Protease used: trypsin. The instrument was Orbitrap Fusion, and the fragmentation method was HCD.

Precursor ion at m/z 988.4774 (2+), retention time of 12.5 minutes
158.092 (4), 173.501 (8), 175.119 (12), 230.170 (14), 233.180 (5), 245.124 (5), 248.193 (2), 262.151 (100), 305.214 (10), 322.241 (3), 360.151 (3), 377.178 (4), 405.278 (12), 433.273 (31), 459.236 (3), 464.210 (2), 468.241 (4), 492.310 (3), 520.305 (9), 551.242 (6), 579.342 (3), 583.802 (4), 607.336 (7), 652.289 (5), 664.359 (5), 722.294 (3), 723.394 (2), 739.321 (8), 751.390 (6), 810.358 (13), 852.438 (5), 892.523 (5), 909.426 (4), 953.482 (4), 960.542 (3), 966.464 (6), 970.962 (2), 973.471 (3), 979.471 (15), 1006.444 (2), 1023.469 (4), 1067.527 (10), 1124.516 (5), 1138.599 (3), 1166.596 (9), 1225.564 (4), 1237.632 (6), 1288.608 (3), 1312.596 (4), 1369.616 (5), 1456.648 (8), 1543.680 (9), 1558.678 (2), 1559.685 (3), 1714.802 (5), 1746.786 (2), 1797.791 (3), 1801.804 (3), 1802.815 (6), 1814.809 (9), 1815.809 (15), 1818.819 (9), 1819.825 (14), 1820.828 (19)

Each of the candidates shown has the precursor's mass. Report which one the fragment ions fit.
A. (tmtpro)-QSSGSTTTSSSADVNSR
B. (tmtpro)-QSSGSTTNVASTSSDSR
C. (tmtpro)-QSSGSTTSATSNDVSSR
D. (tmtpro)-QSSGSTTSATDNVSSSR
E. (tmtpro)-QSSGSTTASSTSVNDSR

Final answer: B, (tmtpro)-QSSGSTTNVASTSSDSR. Match counts for b and y ions: 18 for A, 27 for B, 18 for C, 18 for D and 19 for E.

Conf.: confident, 99%
Marked peaks: y1-NH3 = 158.09, y1 = 175.12, y2-NH3 = 245.12, y2 = 262.15, whole tag = 305.21, y3-NH3 = 360.15, y3 = 377.18, a1 = 405.28, b1 = 433.27, y4 = 464.21, a2 = 492.31, b2 = 520.31, y5 = 551.24, a3 = 579.34, b3 = 607.34, y6 = 652.29, b4 = 664.36, y7-NH3 = 722.29, a5 = 723.39, y7 = 739.32, b5 = 751.39, y8 = 810.36, b6 = 852.44, y9 = 909.43, b7 = 953.48, parent-H2O^2 = 979.47, y10-NH3 = 1006.44, y10 = 1023.47, b8 = 1067.53, y11 = 1124.52, a9 = 1138.60, b9 = 1166.60, y12 = 1225.56, b10 = 1237.63, y13 = 1312.60, y14 = 1369.62, y15 = 1456.65, y16 = 1543.68, b15 = 1714.80